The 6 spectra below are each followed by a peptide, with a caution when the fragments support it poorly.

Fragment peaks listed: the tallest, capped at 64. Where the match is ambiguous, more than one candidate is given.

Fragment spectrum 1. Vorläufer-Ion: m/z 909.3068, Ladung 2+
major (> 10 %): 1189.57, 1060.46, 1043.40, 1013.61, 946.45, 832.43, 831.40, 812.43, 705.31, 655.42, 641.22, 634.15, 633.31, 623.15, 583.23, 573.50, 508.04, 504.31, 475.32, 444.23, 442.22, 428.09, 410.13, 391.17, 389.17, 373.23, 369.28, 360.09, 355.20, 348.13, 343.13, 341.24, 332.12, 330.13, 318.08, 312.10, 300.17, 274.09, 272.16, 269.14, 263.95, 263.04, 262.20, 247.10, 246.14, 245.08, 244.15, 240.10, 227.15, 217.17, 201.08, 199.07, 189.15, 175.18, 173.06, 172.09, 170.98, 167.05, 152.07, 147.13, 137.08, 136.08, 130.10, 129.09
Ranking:
- TS[+79.9663]FDENDS[+79.9663]EELEDK (0.90)
- T[+79.9663]SFDENDS[+79.9663]EELEDK (0.10)
Same sequence; the site is what is uncertain.
From protein: Eukaryotic translation initiation factor 5B (Eif5b, Q05D44)
Position in protein: 107-120
Neutral mass: 1816.599 Da
Order taken from the database: T1-S2, F3-E9
Fragment ions for the leading candidate: y1-18 = 129.09, y1 = 147.13, b2-98 = 170.98, y2-18 = 244.15, y2-17 = 245.08, y2 = 262.20, b2 = 269.14, b3-98 = 318.08, y3-18 = 373.23, y3 = 391.17, y4 = 504.31, y5 = 633.31, y7-98 = 831.40, y7-98 M+1 = 832.43, y8-98 = 946.45, y9-98 = 1060.46, y10-98 = 1189.57

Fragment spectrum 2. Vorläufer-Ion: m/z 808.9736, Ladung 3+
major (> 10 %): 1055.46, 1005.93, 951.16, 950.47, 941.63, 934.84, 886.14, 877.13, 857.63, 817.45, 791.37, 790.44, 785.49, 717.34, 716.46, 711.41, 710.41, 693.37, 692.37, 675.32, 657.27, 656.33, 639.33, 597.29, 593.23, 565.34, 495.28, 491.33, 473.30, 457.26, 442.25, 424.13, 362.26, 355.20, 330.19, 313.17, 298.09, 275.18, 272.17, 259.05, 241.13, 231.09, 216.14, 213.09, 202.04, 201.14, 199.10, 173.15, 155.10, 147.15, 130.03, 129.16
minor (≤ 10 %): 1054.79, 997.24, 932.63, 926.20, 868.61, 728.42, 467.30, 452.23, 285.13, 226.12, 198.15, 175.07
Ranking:
- AEEEGGSEEEGS[+79.9663]DRS[+79.9663]PQESKK (0.65)
- AEEEGGS[+79.9663]EEEGSDRS[+79.9663]PQESKK (0.30)
Same sequence; the site is what is uncertain.
From protein: Neurofilament medium polypeptide (Nefm, P08553)
Position in protein: 709-729
Neutral mass: 2423.899 Da
Fragment ions for the leading candidate: y1-18 = 129.16, y1 = 147.15, a2 = 173.15, b2 = 201.14, y2 = 275.18, b3 = 330.19, y3 = 362.26, y4-18 = 473.30, y4 = 491.33, y6 = 716.46, y6 M+1 = 717.34, y7-98 or y20(3+) = 785.49, y8-98 = 941.63

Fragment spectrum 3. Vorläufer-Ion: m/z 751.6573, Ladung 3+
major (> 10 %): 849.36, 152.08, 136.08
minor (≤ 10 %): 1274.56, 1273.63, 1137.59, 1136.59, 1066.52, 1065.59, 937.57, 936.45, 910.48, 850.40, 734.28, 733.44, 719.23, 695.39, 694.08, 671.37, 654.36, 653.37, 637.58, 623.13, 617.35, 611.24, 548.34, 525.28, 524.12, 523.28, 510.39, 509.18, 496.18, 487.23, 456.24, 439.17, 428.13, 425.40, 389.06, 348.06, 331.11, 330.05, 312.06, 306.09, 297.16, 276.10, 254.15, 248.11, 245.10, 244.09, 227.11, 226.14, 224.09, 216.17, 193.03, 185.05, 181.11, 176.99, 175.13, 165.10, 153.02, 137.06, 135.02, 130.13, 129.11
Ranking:
- SPS[+79.9663]ANENSLHAESPGFSQASR (0.55)
- S[+79.9663]PSANENSLHAESPGFSQASR (0.30)
- SPSANENS[+79.9663]LHAESPGFSQASR (0.10)
Same sequence; the site is what is uncertain.
From protein: F-BAR and double SH3 domains protein 2 (Fchsd2, Q3USJ8)
Position in protein: 681-701
Neutral mass: 2251.950 Da
Fragment ions for the leading candidate: y1 = 175.13, b2 = 185.05, b3-98 = 254.15, b5-98 = 439.17, b10-98(2+) = 510.39, y5 = 548.34, y6 = 695.39, y8 = 849.36, y8 M+1 = 850.40, y9 = 936.45, y9 M+1 = 937.57, y10 = 1065.59, y11 = 1136.59, y11 M+1 = 1137.59, y12 = 1273.63, y12 M+1 = 1274.56

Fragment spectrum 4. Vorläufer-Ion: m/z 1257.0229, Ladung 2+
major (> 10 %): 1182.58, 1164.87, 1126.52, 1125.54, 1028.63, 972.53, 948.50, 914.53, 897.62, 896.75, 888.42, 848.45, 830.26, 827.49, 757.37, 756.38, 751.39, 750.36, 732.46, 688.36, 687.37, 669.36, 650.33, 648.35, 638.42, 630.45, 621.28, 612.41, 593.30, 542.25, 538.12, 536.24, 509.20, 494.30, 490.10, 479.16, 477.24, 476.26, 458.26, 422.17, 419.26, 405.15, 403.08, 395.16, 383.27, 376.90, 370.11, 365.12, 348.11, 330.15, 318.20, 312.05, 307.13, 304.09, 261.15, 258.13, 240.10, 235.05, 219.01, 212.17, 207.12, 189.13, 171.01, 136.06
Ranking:
- TSSFAEPGGGGGGGGGGPGGSAS[+79.9663]GPGGTGGGK (0.90)
- TSSFAEPGGGGGGGGGGPGGS[+79.9663]ASGPGGTGGGK (0.10)
Same sequence; the site is what is uncertain.
From protein: Glycogen synthase kinase-3 alpha (Gsk3a, Q2NL51)
Position in protein: 19-50
Neutral mass: 2512.031 Da
Order taken from the database: T1-S2, S3-A5, E6-P7, G12-P18, G19-S23, P25-G26, G30-K32
Fragment ions for the leading candidate: b2-18 = 171.01, b2 = 189.13, b3-18 = 258.13, y3 = 261.15, y4 = 318.20, a4 = 395.16, b4-18 = 405.15, y5 = 419.26, y6-18 = 458.26, y6 = 476.26, y6 M+1 = 477.24, b5 = 494.30, y8 = 630.45, y9-18 or y17(2+) = 669.36, y9 = 687.37, y9 M+1 = 688.36, y10-98 = 756.38, y10-98 M+1 = 757.37, y11-98 = 827.49, y25(2+) = 897.62, y12-98 = 914.53, b11 = 948.50, y15-98 = 1125.54, y14 = 1126.52, y16-98 = 1182.58

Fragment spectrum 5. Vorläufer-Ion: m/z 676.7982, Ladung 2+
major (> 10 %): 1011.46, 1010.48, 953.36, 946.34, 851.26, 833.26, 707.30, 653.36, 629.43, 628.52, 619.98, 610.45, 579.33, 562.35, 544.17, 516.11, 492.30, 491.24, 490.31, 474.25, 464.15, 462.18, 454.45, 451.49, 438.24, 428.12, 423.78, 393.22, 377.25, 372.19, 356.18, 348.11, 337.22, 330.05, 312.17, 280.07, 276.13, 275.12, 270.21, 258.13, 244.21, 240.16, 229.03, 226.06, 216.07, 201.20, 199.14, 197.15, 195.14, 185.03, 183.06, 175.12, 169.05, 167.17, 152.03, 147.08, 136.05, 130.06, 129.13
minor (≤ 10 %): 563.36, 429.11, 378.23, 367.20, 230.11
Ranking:
- LDNGGY[+79.9663]YITTR (0.85)
- LDNGGYY[+79.9663]ITTR (0.10)
Same sequence; the site is what is uncertain.
Neutral mass: 1351.582 Da
Order taken from the database: L1-D2, G5-Y6
Fragment ions for the leading candidate: Y immonium = 136.05, y1 = 175.12, a2 = 201.20, b2 = 229.03, y2-18 = 258.13, y2 = 276.13, a4 = 372.19, y3 = 377.25, y3 M+1 = 378.23, y4 = 490.31, y5 = 653.36, y7 = 953.36, y8 = 1010.48

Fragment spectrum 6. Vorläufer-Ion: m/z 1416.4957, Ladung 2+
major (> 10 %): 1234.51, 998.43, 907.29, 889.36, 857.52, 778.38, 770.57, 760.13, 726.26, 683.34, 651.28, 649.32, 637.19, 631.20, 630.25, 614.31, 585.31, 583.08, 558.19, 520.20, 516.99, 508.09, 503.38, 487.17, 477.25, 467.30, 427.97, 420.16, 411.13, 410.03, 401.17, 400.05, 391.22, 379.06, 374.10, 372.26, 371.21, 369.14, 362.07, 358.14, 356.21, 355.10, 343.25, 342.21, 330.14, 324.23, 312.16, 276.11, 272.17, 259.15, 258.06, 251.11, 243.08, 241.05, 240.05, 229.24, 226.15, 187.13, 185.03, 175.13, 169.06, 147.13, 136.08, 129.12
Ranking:
- VSALEEDMDDVES[+79.9663]S[+79.9663]EEEEEEDEK (0.90)
- VS[+79.9663]ALEEDMDDVESS[+79.9663]EEEEEEDEK (0.05)
Same sequence; the site is what is uncertain.
From protein: Pre-mRNA-splicing factor 38A (Prpf38a, Q4FK66)
Position in protein: 181-203
Neutral mass: 2830.977 Da
Order taken from the database: V1-S2, E5-E16
Fragment ions for the leading candidate: y1-18 = 129.12, y1 = 147.13, b2-18 = 169.06, b2 = 187.13, b3-18 = 240.05, b3 = 258.06, y2 = 276.11, a4 = 343.25, b4 = 371.21, y3 = 391.22, y4 = 520.20, y5 = 649.32, b7-18 = 726.26, y6 = 778.38, b8-18 = 857.52, y7-18 = 889.36, y7 = 907.29, y10-98 = 1234.51

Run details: Sample origin: Mus musculus. Measured on Orbitrap Fusion Lumos. Fragment m/z values are accurate only to about 0.5.